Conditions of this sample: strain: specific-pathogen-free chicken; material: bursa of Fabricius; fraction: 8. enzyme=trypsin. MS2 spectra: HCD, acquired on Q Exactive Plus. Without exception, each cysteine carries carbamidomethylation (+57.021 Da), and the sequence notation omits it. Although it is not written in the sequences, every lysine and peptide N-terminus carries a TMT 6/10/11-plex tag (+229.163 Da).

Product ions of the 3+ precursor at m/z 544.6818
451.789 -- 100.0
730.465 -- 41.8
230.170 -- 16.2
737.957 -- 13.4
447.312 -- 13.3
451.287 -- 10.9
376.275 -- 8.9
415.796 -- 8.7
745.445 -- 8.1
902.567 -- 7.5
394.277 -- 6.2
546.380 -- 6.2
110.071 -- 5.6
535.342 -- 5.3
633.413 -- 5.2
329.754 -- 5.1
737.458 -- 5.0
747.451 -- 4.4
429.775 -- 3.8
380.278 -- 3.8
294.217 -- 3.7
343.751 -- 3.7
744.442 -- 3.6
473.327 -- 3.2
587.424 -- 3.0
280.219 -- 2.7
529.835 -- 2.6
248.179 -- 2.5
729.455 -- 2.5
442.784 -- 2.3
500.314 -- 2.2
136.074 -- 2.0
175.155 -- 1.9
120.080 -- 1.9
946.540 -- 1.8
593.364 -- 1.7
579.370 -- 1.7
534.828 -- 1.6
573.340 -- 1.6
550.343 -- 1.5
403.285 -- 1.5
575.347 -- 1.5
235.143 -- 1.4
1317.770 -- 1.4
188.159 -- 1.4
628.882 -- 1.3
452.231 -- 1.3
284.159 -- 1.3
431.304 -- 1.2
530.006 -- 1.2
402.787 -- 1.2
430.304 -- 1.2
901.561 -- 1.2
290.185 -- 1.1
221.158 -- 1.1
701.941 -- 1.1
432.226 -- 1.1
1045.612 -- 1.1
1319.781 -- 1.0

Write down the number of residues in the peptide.
9 residues in total.

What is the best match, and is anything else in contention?
KVTDPSVAK [0.99]

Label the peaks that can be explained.
230.170 is cleaved tag, 284.159 is int PSV, 294.217 is b1++, 343.751 is b2++, 376.275 is y1, 394.277 is b3++, 442.784 is b4-H2O++, 447.312 is y2, 451.789 is b4++, 500.314 is b5++, 534.828 is b6-H2O++, 546.380 is y3, 587.424 is b1, 593.364 is b7++, 628.882 is b8++, 633.413 is y4, 730.465 is y5, 902.567 is b4, 946.540 is y7, 1045.612 is y8

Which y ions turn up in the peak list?
y1, y2, y3, y4, y5, y7 and y8.